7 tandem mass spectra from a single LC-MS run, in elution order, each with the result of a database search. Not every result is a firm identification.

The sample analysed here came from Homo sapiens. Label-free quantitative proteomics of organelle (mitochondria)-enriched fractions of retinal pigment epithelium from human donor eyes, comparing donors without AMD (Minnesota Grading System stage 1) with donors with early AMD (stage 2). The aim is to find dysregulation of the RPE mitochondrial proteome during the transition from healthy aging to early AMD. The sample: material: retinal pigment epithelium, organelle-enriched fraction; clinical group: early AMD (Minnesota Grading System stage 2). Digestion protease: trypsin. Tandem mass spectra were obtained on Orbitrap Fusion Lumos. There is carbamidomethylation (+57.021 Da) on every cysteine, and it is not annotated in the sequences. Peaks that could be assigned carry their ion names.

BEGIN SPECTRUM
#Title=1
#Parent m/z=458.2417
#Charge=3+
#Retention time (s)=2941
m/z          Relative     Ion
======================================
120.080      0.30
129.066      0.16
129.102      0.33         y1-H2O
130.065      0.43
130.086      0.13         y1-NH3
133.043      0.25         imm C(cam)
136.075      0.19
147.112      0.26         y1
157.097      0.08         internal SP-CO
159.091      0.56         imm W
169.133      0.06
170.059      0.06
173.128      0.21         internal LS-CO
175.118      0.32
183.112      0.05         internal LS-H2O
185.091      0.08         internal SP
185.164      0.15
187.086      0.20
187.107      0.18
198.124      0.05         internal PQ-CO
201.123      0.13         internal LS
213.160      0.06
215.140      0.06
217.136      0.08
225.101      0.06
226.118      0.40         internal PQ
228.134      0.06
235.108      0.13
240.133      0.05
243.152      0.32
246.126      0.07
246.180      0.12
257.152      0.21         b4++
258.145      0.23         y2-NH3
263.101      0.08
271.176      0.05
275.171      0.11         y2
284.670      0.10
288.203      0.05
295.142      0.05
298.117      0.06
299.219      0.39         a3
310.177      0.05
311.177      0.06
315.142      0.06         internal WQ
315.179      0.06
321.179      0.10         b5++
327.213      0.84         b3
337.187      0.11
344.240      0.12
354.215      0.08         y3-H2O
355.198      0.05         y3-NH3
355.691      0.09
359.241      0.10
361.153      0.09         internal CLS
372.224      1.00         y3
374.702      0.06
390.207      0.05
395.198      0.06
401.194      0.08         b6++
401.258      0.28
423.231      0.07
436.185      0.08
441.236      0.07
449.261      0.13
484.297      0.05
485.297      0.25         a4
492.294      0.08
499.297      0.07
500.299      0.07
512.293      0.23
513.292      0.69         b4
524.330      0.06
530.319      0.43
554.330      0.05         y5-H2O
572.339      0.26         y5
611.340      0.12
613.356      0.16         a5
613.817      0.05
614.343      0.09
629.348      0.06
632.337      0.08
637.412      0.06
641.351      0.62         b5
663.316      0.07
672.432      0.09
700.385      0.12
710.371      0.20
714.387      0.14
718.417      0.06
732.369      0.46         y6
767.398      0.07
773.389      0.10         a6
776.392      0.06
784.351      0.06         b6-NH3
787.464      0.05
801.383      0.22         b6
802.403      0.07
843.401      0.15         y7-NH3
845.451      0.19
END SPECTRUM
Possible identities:
#1 RGIWQCLSPQK	secure

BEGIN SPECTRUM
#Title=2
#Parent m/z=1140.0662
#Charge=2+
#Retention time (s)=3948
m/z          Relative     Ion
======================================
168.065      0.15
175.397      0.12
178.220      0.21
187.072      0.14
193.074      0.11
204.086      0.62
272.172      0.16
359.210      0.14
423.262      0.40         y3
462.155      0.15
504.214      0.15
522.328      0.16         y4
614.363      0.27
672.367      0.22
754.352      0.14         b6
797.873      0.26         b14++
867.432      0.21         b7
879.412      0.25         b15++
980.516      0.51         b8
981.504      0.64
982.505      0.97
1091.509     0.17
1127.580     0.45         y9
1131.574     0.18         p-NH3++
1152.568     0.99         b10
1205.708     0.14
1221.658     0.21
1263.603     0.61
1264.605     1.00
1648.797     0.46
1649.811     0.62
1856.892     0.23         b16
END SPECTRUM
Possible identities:
#1 NPQREEIIGN(+0.98)GEQQYVYLK	probable

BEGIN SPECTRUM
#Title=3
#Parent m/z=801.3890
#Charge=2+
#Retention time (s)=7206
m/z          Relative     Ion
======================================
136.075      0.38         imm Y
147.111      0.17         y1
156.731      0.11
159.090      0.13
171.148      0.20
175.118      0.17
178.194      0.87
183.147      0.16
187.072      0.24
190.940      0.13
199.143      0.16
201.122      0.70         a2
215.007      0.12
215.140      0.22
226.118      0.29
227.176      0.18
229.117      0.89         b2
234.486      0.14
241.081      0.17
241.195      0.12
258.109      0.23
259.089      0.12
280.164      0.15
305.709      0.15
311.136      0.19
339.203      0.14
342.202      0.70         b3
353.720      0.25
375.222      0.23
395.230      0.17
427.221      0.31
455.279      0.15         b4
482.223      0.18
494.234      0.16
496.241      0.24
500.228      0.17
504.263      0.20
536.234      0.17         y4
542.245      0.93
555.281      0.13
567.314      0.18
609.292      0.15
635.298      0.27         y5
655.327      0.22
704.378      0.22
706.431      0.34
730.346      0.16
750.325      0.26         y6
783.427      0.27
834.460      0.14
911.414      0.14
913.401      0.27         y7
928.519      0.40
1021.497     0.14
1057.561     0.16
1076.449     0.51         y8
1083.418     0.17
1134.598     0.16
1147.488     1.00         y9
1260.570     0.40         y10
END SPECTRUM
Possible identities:
#1 DLLIAYYDVD(-18.01)YEK	favoured
#2 DLLIAYYDVDYE(-18.01)K	outside chance

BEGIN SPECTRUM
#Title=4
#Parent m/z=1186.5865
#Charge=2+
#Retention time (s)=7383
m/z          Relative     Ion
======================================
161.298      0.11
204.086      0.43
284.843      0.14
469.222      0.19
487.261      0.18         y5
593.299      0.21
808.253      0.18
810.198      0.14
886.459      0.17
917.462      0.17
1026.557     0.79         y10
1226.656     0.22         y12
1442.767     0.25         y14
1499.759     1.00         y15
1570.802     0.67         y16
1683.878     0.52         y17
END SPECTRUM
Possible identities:
#1 SDNSWVLAGSESLPVETLGPASR	probable

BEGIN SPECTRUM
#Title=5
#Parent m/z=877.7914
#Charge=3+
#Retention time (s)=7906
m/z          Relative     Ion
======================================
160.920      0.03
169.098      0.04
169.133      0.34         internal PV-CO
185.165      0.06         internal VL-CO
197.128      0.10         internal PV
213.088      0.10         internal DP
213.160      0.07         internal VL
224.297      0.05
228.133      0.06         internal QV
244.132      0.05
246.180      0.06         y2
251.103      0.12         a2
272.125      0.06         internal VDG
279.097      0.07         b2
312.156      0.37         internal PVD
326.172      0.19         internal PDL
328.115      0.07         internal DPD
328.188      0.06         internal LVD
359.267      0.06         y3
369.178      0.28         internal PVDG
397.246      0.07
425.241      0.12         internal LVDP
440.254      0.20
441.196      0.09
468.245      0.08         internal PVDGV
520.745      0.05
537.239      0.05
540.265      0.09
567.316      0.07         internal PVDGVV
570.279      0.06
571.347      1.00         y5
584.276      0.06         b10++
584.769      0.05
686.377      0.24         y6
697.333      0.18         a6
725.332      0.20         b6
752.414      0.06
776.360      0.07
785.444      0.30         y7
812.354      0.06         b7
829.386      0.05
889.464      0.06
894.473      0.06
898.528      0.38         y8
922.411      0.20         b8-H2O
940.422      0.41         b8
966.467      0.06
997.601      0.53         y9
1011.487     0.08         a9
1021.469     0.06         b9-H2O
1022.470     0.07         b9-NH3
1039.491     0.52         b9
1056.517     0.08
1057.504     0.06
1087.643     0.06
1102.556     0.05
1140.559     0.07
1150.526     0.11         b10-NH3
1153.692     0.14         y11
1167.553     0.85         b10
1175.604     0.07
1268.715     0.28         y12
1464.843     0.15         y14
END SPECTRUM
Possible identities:
#1 DYID(-18.01)HVSQVQPVDGVVLVDPDLVK	favoured
#2 D(-18.01)YIDHVSQVQPVDGVVLVDPDLVK	outside chance

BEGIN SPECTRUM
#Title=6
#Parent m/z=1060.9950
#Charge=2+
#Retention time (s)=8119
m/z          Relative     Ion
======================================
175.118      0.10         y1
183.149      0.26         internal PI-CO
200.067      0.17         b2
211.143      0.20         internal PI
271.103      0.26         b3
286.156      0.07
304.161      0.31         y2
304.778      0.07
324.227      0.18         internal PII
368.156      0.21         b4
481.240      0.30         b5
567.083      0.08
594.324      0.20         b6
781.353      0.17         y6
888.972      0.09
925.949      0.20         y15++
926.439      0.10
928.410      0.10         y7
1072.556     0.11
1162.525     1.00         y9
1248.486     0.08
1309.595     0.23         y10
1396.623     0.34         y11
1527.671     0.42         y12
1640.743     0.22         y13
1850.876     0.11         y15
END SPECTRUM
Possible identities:
#1 (+27.99)-NGAPIIMSFPHFYQADER	probable

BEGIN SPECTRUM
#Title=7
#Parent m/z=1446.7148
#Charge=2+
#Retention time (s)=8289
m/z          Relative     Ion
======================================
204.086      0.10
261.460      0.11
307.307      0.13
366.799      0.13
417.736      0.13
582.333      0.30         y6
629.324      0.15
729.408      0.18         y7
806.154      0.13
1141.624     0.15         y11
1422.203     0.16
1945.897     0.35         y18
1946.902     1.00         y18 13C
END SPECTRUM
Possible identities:
#1 LSPSLYSVVPASQCCTPAMLFPAPAAR selected as M+1	uncertain